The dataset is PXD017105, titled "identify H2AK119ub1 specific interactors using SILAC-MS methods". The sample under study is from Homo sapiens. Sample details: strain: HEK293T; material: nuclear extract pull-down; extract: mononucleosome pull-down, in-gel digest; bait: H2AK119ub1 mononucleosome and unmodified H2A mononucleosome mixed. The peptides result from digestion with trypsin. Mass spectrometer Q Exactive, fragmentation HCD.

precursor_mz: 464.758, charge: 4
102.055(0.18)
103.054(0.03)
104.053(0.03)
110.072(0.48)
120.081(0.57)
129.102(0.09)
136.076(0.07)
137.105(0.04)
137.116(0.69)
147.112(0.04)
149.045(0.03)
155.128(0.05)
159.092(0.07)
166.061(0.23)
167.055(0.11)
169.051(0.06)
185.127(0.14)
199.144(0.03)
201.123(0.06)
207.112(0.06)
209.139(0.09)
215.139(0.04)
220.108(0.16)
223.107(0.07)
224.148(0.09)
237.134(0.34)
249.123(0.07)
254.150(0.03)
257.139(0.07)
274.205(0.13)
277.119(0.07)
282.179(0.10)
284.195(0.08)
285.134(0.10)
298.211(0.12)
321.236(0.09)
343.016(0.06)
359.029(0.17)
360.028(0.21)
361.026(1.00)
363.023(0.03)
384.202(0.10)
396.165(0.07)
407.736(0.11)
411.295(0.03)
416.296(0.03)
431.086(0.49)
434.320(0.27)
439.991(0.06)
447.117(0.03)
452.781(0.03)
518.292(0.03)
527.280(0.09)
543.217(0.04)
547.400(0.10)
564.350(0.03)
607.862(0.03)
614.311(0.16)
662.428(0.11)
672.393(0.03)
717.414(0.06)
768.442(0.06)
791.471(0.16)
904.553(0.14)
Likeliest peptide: VHFEESSK[+8.0142]LEDLLR[+10.0083]K[+8.0142]
Conf.: near certain, 99%
Elemental formula: C63[13C]18H132N14[15N]8O26 | Calculated monoisotopic mass: 1855.0050 Da | Explained intensity: 44% | Bond coverage: 13 of 14 | Protein: X-ray repair cross-complementing protein 6 (XRCC6, P12956) | Protein's organism: Homo sapiens | Neutral mass: 1855.003 Da
Fragment annotation: 137.116 = y1-18, 120.081 = immonium F, 110.072 = immonium H, 237.134 = b2, 434.320 = y3, 102.055 = immonium E, 791.471 = y6, 904.553 = y7, 274.205 = y4^2, 662.428 = y5, 384.202 = b3, 547.400 = y4, 321.236 = y2, 209.139 = a2, 439.991 = y14^4, 155.128 = y1, 543.217 = internal HFEE, 564.350 = y9^2, 607.862 = y10^2, 672.393 = y11^2, 452.781 = y7^2